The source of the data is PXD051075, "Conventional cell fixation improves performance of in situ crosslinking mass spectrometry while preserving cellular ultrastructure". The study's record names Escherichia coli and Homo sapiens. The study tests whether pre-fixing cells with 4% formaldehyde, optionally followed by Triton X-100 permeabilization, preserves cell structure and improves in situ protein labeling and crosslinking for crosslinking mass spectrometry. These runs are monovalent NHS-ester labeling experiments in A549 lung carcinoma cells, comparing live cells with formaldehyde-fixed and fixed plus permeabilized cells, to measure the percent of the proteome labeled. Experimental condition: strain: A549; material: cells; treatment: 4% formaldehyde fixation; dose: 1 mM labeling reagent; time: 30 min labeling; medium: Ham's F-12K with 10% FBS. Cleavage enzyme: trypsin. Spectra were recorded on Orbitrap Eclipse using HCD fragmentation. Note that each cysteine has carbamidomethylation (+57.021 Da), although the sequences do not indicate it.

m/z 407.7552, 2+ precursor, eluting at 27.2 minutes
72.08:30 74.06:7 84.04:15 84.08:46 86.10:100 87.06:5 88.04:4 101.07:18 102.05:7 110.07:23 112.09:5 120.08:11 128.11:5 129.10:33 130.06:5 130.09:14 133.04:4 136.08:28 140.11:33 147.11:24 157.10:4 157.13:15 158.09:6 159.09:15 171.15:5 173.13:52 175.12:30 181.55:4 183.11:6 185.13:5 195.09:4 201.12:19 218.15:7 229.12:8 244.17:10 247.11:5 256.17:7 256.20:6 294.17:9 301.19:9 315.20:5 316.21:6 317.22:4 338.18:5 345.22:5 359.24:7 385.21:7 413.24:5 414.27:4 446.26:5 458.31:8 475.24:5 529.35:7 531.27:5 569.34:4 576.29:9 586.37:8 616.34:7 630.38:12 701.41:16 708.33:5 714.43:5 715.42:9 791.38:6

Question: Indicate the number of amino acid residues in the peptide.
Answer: Its length is 7 residues.

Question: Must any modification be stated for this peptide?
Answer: Modified: yes (propionylation on K3).

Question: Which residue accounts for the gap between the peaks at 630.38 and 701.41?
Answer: A difference of 71.03 is observed; it matches alanine (A), residue mass 71.04.

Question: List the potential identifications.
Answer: {"LAK(prop)EVAK": "strong"}

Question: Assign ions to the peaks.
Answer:
* 72.08 = imm V
* 84.04 = imm E-H2O
* 84.08 = imm K-NH3
* 86.10 = imm L/I
* 102.05 = imm E
* 129.10 = y1-H2O
* 130.09 = y1-NH3
* 147.11 = y1
* 157.13 = a2
* 185.13 = b2
* 201.12 = y2-NH3
* 218.15 = y2
* 317.22 = y3
* 385.21 = int AK(prop)E
* 413.24 = int K(prop)EV
* 446.26 = y4
* 630.38 = y5
* 701.41 = y6

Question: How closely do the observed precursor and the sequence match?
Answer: -0.2 ppm, based on a calculated m/z of 407.7553.

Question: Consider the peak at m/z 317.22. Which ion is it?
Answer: The peak at m/z 317.22 is y3: the last 3 residues (VAK), charge 1+.